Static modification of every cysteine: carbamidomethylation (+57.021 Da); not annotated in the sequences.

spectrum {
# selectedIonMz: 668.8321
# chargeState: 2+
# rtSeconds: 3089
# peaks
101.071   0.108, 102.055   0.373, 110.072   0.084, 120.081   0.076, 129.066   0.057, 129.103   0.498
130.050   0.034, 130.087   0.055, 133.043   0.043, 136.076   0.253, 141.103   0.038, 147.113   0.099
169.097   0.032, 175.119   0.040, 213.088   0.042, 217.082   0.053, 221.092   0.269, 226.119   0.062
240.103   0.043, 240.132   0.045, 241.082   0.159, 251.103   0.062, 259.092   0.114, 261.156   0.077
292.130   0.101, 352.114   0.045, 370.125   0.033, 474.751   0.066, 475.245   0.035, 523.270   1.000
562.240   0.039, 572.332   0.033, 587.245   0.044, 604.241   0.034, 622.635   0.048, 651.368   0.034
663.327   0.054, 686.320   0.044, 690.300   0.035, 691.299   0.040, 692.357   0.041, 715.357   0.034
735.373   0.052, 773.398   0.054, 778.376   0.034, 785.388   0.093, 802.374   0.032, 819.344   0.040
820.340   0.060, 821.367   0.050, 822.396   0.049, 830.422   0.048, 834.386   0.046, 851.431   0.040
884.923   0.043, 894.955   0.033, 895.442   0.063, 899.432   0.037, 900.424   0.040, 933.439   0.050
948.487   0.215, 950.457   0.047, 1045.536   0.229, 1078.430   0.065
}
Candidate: YGAPPNYDVVNK (confidence 0.99)
Modifications: none
Molecular formula: C61H89N15O19
Explained intensity: 56%
Bond coverage: 6 of 11
Measured neutral mass: 1335.650 Da
Peaks accounted for:
147.113  y1+
261.156  y2+
851.431  y7+
948.487  y8+
474.751  y8++
1045.536  y9+
523.270  y9++
221.092  b2+
292.130  b3+
129.103  y1-H2O+
130.087  y1-NH3+
101.071  int. GA-CO
129.066  int. GA
141.103  int. AP-CO
169.097  int. AP
226.119  int. GAP
587.245  int. PPNYD
686.320  int. PPNYDV
136.076  imm. Y

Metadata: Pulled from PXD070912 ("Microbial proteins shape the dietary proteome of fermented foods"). Conditions of this sample: material: tempeh; extract: SDS lysate, S-Trap tryptic peptides. Protease for the digest: trypsin. Fragmentation by HCD; spectra measured on Orbitrap Exploris 480.